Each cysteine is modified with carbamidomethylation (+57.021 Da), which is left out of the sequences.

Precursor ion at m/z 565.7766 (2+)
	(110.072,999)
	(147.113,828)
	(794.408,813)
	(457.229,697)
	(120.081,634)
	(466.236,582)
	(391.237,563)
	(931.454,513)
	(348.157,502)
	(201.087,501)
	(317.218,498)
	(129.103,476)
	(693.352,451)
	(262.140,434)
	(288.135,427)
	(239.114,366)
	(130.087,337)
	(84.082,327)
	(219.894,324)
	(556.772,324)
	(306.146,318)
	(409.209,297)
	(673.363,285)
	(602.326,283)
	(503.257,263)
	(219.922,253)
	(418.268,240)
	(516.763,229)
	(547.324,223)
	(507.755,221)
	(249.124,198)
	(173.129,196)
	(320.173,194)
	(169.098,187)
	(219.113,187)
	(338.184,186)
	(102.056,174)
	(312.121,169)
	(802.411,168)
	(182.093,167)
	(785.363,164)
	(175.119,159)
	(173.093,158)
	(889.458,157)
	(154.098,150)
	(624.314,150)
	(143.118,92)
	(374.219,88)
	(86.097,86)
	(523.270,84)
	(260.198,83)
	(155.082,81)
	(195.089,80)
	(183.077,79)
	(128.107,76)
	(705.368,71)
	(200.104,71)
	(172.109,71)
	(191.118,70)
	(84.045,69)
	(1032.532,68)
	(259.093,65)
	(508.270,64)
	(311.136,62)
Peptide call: QAEEAVEQAR [secure]
PTMs: none
Calculated mass: 1129.5364 Da
Matched intensity: 25%
Bond coverage: 7 of 9
From protein: Fas-associated factor (Faf2, O77047)
Position in protein: 331-340
Species: Drosophila melanogaster
Neutral mass: 1129.539 Da
Stretches of unproven order: Q1-A2, Q8-A9
Peak assignments: 84.045 imm. E-18, 102.056 imm. E, 172.109 a2, 175.119 y1, 182.093 b2-18, 183.077 b2-17, 200.104 b2, 311.136 b3-18, 312.121 b3-17, 374.219 y3, 457.229 y8-18^2, 466.236 y8^2, 503.257 y4, 556.772 precursor-18^2, 602.326 y5, 673.363 y6, 785.363 y7-17, 802.411 y7, 931.454 y8
Likely co-fragmented peptide: VTHTGQVFDK, charge 2, m/z 566.30; its peaks: 147.113 y1, 262.140 y2, 338.184 b3, 409.209 y3, 624.314 b6, 794.408 y7

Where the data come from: Origin (species): Drosophila melanogaster. Sample details: material: flight muscle. Protein cleavage by trypsin. Instrument = Q Exactive HF; fragmentation = HCD.